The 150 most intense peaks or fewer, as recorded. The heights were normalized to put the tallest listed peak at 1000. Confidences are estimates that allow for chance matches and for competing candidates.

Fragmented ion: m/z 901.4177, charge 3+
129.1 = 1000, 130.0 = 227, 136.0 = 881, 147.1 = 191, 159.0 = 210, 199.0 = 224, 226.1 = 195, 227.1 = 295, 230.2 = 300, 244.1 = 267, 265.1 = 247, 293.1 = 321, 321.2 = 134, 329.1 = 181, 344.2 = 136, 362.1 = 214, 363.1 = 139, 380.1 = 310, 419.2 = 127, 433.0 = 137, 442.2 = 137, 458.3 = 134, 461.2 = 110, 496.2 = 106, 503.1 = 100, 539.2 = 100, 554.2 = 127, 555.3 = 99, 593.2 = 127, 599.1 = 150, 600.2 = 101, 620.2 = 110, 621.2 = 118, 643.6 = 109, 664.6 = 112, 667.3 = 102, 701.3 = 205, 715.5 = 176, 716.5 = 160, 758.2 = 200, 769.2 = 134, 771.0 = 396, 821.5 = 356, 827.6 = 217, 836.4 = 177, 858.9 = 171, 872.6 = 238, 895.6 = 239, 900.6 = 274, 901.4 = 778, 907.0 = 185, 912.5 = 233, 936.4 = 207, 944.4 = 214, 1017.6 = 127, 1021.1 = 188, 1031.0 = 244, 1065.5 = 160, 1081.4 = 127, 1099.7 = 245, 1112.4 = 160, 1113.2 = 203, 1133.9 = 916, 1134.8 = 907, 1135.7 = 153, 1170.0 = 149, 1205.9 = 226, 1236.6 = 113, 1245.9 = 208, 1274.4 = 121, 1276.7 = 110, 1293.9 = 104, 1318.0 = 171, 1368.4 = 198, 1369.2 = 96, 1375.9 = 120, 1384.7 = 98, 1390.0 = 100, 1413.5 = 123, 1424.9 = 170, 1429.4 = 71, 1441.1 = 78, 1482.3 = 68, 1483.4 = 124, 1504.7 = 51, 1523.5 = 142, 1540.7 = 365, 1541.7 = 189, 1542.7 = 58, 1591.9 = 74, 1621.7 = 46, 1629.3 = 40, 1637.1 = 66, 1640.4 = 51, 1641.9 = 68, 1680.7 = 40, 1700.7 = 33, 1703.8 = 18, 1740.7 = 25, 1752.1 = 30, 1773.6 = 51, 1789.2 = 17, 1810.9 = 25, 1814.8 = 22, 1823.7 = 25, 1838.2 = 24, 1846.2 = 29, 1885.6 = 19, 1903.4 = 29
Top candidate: YESVYGSQFTPCQLLIDHANDSSK
Est. probability: 99%
Molecular formula: C118H176N30O41S | Theoretical neutral mass: 2701.2330 Da | Explained intensity: 37% | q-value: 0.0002
Interpreted peaks: 129.1 y1-H2O, 1133.9 b20^2, 136.0 imm Y, 771.0 y14^2, 1540.7 y14, 821.5 y15^2, 293.1 b2, 380.1 b3, 265.1 a2, 1099.7 y10, 1031.0 y19^2, 1205.9 y22^2, 362.1 b3-H2O, 758.2 y7, 147.1 y1, 1541.7 y14 13C, 858.9 b15^2, 1112.4 y20^2, 321.2 y3, 1081.4 y10-H2O, 419.2 y4-NH3, 621.2 y6, 461.2 b4-H2O, 1641.9 y15

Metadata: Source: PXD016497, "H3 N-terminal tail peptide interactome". The sample was taken from Xenopus laevis. Sample conditions: material: egg extract; extract: biotinylated H3.3 N-terminal tail peptide pull-down, streptavidin beads. Peptides were produced with trypsin as the protease. Tandem mass spectra were obtained on Orbitrap Fusion by means of HCD fragmentation. Expect fragment mass errors of up to 0.5 m/z.